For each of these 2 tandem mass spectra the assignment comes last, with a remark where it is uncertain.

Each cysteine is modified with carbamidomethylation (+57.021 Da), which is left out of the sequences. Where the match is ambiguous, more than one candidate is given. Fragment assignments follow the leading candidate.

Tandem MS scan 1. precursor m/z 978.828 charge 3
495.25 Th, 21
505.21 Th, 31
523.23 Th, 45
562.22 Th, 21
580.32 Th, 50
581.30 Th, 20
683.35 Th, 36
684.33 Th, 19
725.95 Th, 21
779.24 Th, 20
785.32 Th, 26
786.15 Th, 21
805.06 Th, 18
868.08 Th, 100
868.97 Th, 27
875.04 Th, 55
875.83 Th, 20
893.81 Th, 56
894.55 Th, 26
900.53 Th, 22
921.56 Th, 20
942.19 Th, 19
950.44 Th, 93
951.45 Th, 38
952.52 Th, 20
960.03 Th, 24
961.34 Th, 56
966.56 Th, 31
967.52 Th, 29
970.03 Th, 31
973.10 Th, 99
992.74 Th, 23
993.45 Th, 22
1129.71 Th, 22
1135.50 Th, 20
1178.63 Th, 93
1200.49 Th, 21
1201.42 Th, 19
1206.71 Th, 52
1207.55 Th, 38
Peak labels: y7 (683.35) | y10 (950.44) | y13 (1135.50) | y19++ (868.08) | y25++ (1129.71) | y27++ (1206.71) | y27+++ (805.06) | y29+++ (875.04) | y30+++ (893.81) | y32+++ (960.03) | b6 (523.23) | b7 (580.32) | b14 (1200.49) | b20++ (900.53) | b23++ (992.74) | b6-H2O (505.21) | b7-H2O (562.22) | y5-H2O or a6 (495.25) | precursor-H2O+++ (973.10) | b7 isotope (581.30) | y7 isotope (684.33) | y10 isotope (951.45) | b14 isotope (1201.42)
Best candidate: GPTGPIGPP(+15.99)GPAGQP(+15.99)GDKGEGGAPGLP(+15.99)GIAGPR (confidence 35%)

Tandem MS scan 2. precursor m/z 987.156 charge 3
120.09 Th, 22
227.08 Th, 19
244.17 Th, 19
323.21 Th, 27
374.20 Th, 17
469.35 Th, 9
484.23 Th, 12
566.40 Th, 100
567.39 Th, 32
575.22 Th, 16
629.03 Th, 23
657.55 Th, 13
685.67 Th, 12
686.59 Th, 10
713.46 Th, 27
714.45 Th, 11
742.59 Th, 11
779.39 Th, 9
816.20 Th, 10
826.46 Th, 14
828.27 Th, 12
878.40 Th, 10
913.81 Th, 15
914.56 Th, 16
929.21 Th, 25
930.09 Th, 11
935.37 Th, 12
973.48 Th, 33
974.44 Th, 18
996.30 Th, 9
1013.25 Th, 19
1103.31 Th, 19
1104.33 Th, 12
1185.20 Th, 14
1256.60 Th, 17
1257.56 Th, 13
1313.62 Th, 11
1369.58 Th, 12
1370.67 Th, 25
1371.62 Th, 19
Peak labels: y2 (244.17) | y4 (469.35) | y5 (566.40) | y6 (713.46) | y7 (826.46) | y8 (973.48) | y11 (1256.60) | y11++ (629.03) | y12++ (657.55) | y13 (1370.67) | y13++ (685.67) | y14++ (742.59) | y15++ (816.20) | y17++ (929.21) | y19++ (1013.25) | y22++ (1185.20) | y25+++ (913.81) | b10 (1103.31) | y2-NH3 (227.08) | b8 or b18-H2O++ (935.37) | y12 or y24++ (1313.62) | imm. F (120.09) | y5 isotope (567.39) | y6 isotope (714.45) | y8 isotope (974.44) | b10 isotope (1104.33) | y11 isotope (1257.56) | y13 isotope (1371.62)
Best candidate: YGP(+15.99)PCPSCPAPEFLGGPSVFLFPPKPK (confidence 25%); YGPP(+15.99)CPSCPAPEFLGGPSVFLFPPKPK (confidence 25%); YGPPCP(+15.99)SCPAPEFLGGPSVFLFPPKPK (confidence 20%)
The site of the modification is ambiguous.

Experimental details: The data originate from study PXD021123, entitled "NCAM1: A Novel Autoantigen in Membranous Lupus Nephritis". Sample origin: Homo sapiens. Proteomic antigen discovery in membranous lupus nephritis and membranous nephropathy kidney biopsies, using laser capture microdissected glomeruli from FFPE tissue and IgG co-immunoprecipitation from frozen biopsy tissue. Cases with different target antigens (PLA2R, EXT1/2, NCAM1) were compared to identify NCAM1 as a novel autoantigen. The protease here was trypsin. Mass spectrometer: Orbitrap Fusion Lumos. Fragmentation method: HCD. Fragment m/z values are accurate only to about 0.5.